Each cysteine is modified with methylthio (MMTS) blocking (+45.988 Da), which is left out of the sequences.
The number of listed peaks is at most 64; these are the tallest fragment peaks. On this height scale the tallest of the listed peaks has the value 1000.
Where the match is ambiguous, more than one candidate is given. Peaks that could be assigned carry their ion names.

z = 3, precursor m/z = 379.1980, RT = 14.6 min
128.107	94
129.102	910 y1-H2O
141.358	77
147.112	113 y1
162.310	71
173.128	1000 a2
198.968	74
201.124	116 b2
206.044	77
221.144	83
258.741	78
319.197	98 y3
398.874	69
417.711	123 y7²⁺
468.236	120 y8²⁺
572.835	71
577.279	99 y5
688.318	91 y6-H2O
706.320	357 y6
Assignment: SITKEEETAK - very strong, 99%
Chemical formula: C47H82N12O20; Theoretical neutral mass: 1134.5768 Da; Error: -4.1 ppm; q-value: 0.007

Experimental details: Taxon: Marchantia polymorpha. The protein sample was treated with trypsin for digestion. The fragmentation method was HCD, and the measurements were made on Orbitrap Exploris 480.